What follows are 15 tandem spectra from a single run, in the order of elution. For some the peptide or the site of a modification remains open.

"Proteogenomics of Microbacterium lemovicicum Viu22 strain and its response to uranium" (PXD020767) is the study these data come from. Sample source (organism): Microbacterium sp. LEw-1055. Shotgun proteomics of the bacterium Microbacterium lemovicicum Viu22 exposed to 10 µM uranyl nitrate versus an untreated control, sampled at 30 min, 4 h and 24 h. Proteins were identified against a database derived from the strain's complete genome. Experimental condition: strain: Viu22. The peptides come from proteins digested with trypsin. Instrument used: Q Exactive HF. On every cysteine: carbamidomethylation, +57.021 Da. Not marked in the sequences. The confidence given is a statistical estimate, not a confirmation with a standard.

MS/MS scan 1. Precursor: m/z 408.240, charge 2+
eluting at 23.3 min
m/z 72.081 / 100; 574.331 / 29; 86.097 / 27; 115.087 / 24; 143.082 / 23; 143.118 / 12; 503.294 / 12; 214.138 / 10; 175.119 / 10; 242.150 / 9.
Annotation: 175.119 (y1 +R); 503.294 (y5); 574.331 (y6 +A); 143.082 (b2 +AA); 242.150 (b3 +V); 115.087 (a2); 72.081 (immonium V); 86.097 (immonium L/I)
Interpretation: AAVAGAISR
Estimated probability: 90%

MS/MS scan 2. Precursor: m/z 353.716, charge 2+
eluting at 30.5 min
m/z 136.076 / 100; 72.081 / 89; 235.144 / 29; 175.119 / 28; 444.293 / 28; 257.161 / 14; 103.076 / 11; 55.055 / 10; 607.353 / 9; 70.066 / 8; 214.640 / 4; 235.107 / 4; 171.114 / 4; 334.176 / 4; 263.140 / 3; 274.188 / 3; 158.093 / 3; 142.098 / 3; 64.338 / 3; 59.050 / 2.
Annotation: no ion series assigned
Interpretation: no reliable match

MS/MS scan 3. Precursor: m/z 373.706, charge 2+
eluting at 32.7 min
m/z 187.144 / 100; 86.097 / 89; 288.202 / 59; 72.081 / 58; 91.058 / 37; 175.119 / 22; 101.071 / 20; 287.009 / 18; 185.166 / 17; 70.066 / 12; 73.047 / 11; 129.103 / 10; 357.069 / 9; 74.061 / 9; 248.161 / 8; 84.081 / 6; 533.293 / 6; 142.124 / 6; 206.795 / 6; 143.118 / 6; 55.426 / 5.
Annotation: no ion series assigned
Interpretation: unknown

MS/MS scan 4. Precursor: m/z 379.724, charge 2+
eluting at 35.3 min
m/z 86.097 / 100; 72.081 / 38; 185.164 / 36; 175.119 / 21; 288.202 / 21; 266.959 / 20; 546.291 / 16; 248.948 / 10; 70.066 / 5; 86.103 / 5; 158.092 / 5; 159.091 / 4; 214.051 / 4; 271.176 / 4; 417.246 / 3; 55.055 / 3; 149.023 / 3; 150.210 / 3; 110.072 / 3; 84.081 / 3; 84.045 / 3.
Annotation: no ion series assigned
Interpretation: no reliable match

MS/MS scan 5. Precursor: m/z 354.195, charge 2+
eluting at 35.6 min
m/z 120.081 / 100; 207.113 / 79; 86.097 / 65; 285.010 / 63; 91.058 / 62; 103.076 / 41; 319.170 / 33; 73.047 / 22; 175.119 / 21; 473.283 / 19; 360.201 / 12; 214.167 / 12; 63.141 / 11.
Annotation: 175.119 (y1 +R); 360.201 (y4 +GAG); 473.283 (y5 +L); 207.113 (a2); 86.097 (immonium L/I); 120.081 (immonium F)
Interpretation: FSLGAGR
Estimated probability: 80%

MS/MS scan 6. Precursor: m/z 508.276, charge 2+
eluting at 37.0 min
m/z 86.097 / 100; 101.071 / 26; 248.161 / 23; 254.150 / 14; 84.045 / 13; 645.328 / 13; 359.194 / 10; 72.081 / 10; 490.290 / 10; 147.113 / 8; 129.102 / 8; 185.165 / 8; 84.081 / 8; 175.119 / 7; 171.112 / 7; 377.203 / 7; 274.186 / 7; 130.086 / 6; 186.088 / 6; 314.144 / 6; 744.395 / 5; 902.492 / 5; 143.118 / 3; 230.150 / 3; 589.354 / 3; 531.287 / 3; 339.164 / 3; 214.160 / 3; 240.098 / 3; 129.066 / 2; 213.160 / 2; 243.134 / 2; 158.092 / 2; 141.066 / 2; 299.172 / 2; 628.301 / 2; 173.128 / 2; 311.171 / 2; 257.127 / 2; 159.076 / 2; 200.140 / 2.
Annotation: no ion series assigned
Interpretation: no peptide assigned
Several fragments fit a peptide of similar m/z: LGQQVLETK [z=2] - 147.113 (y1); 171.112 (b2); 248.161 (y2); 299.172 (b3); 377.203 (y3); 490.290 (y4); 589.354 (y5); 902.492 (y8)

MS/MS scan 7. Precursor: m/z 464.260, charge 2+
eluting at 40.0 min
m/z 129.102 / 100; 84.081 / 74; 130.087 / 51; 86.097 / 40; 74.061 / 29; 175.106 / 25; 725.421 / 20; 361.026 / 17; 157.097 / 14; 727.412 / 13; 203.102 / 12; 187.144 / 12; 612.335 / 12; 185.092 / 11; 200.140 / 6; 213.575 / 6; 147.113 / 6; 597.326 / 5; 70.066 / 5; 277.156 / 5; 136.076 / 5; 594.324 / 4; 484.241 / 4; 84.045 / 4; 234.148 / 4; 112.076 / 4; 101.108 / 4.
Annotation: no ion series assigned
Interpretation: no peptide assigned

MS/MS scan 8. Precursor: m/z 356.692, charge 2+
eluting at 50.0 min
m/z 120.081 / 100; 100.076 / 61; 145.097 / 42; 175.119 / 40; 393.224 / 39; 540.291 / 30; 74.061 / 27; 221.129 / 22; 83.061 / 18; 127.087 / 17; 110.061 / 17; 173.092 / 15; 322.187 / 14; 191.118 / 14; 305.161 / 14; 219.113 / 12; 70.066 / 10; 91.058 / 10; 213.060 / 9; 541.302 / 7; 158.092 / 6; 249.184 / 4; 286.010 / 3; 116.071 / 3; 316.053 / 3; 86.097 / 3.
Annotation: no ion series assigned
Interpretation: no confident match

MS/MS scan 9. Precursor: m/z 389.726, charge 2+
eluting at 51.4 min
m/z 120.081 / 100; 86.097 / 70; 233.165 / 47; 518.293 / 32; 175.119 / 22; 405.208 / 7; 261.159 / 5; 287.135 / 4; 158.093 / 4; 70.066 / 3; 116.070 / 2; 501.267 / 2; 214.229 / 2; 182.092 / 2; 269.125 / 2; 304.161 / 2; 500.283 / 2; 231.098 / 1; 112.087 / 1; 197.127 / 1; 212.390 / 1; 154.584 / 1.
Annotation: no ion series assigned
Interpretation: unknown

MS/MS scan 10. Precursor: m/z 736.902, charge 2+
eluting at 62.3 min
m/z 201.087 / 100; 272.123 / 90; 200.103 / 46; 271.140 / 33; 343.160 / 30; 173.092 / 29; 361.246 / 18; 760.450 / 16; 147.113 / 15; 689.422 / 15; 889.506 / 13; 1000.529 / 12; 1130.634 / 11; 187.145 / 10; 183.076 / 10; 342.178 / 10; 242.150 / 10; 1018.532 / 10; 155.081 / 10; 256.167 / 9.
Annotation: no ion series assigned
Interpretation: unknown

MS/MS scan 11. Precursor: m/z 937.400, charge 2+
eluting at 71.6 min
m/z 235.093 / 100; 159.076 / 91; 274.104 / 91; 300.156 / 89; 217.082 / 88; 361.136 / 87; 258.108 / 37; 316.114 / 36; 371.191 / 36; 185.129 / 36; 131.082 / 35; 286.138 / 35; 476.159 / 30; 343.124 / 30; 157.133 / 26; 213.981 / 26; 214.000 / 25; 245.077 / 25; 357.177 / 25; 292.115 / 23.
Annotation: no ion series assigned
Interpretation: none found

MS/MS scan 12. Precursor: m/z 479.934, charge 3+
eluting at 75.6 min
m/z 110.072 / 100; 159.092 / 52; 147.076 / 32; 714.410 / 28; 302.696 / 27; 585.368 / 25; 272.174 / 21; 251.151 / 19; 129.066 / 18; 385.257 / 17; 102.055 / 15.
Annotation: 272.174 (y2 +PR); 385.257 (y3 +I); 110.072 (immonium H)
Interpretation: TPVVHDVSFAIPR
Estimated probability: 45%

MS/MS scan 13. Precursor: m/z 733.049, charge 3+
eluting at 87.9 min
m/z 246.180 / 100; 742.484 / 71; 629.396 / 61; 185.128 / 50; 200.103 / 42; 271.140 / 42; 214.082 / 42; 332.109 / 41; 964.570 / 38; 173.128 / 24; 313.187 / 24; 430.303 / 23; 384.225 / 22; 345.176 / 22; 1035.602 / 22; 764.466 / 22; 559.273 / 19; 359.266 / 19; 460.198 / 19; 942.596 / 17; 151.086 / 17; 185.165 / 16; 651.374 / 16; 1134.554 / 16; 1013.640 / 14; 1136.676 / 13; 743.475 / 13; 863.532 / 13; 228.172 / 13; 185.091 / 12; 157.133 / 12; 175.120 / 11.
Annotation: no ion series assigned
Interpretation: no confident match

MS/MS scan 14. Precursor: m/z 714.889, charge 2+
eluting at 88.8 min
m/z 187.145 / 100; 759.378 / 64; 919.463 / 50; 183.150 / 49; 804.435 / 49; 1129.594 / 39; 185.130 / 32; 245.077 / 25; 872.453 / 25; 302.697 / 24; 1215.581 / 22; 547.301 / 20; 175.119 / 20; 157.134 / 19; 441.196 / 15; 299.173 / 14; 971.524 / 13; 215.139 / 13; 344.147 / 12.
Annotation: no ion series assigned
Interpretation: no reliable match

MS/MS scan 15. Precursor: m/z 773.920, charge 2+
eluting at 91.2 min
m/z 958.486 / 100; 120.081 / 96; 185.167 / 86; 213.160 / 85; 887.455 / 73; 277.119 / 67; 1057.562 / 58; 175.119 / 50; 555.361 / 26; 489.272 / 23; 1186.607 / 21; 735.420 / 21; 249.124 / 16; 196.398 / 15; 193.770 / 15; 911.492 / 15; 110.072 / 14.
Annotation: no ion series assigned
Interpretation: no reliable match